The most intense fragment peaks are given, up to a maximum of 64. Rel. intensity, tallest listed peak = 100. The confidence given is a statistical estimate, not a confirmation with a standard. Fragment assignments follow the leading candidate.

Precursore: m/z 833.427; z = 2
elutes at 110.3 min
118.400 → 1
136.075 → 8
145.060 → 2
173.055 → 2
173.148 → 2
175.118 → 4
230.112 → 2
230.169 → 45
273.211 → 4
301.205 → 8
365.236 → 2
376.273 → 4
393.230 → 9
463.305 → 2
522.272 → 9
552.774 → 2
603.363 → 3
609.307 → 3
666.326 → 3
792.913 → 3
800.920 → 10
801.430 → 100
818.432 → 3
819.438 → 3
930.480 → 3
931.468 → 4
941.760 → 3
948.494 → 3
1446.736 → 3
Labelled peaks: {"y1": 376.273, "y2": 463.305, "b1": 393.230, "b2": 522.272, "b3": 609.307, "b4": 666.326, "a1": 365.236, "precursor-CH4SO++": 801.430, "Y immonium": 136.075, "whole tag": 230.169}
Sequence: (tmt)-YESGYM(ox)LNSK(tmt)
How sure: 99%
Elemental formula: C68[13C]8H118N14[15N]2O23S; Calculated mass: 1664.8486 Da; Intensity explained: 74%; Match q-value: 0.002; Protein match: Caveolae-associated protein 2 (Cavin2, Q66H98); Protein's organism: Rattus norvegicus; Neutral mass: 1664.839 Da; Residues whose order the peaks leave open: Y5-N8

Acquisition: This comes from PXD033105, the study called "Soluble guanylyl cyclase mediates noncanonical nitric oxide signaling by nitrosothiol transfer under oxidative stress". Species listed for the study: Mus musculus and Rattus norvegicus. enzyme=trypsin. The experiment used Q Exactive HF as its mass spectrometer.